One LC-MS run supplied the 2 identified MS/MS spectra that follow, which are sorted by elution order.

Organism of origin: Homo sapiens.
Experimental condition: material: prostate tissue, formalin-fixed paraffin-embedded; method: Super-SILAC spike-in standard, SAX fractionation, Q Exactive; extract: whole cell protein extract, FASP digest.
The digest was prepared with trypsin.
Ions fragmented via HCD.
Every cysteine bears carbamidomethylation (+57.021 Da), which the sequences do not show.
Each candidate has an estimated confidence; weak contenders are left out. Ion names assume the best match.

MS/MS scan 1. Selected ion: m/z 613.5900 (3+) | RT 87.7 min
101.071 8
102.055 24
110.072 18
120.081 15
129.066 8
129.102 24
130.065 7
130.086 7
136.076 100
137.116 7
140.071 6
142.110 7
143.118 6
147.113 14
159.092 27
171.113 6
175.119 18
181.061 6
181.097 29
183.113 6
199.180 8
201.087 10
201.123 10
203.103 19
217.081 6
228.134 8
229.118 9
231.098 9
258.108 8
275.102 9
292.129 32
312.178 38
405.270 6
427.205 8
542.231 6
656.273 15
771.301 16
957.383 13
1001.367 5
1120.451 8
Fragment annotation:
175.119	y1 +R
312.178	y2 +H
427.205	y3 +D
542.231	y4 +N[+0.9840]
656.273	y5 +N
771.301	y6 +D
957.383	y7 +W
1120.451	y8 +Y
292.129	b2 +YQ
275.102	b2-NH3
129.066	int(AG)
143.118	int(VA-CO)
171.113	int(VA)
201.087	int(AE)
228.134	int(QV)
258.108	int(GAE)
101.071	imm(Q)
102.055	imm(E)
110.072	imm(H)
136.076	imm(Y)
159.092	imm(W)
Peptide call: YQVAGAEYWDNN[+0.9840]DHR
Probability: 85%
Calculated mass: 1837.7656 Da
Protein: Protein phosphatase 1 regulatory subunit 3D (PPP1R3D, O95685)
Protein positions: 259-273
Order not shown by the fragments: Y1-Q2, V3-E7

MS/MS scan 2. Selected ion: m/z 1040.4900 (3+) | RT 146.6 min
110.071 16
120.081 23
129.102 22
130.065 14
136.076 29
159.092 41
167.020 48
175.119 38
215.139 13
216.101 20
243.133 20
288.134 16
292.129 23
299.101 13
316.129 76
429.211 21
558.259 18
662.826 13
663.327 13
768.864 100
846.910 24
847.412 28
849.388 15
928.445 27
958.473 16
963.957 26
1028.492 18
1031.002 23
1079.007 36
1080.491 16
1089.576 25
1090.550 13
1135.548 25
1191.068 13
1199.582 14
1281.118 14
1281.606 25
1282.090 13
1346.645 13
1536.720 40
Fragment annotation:
175.119	y1 +R
958.473	y8
662.826	y12²⁺
1536.720	y14 +PD
768.864	y14²⁺
846.910	y16²⁺ +GV
928.445	y17²⁺ +Y
963.957	y18²⁺ +A
1028.492	y19²⁺ +E
1079.007	y20²⁺ +T
1135.548	y21²⁺ +L
1199.582	y22²⁺ +Q
1281.118	y23²⁺ +Y
316.129	b2 +WE
429.211	b3 +L
558.259	b4 +E
849.388	b6 +YQ
1191.068	y22-NH3²⁺
288.134	a2
215.139	int(LT)
243.133	int(EL)
292.129	int(YQ)
110.071	imm(H)
136.076	imm(Y)
159.092	imm(W)
663.327	y12²⁺ isotope
847.412	y16²⁺ isotope
Peptide call: WELEYQLTEAYGVPDASAHSMHTVLDR with an M+1 precursor
Probability: 90%
Calculated mass: 3117.4502 Da
Protein: Acid sphingomyelinase-like phosphodiesterase 3b (SMPDL3B, Q92485)
Protein positions: 355-381
Order not shown by the fragments: W1-E2, G12-V13, P14-D15, A16-H19, S20-D26